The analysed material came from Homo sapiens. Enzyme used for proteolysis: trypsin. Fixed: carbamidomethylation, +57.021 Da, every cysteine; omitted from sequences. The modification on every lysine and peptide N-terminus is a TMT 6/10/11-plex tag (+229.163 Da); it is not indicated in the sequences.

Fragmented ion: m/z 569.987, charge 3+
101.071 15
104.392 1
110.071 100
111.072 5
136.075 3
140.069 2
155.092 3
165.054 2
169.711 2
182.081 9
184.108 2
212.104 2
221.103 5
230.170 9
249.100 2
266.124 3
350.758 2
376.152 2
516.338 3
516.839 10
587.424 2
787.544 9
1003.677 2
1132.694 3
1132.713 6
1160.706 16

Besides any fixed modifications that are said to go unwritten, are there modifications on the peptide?
The answer is no.

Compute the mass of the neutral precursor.
1706.939 Da [(m/z − 1.00728) × 3].

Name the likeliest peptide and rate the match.
KISPFEHQTY, 0.99

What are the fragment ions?
immonium Q: 101.071
immonium H: 110.071
immonium Y: 136.075
y1: 182.081
whole tag: 230.170
internal-HQ: 266.124
b2²⁺: 350.758
b5²⁺: 516.338
b1: 587.424
b3: 787.544
a6: 1132.713
b6: 1160.706

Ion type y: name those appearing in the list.
y1.

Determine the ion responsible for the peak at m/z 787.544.
That's b3 at m/z 787.544, in other words the first 3 residues (KIS), charge 1+.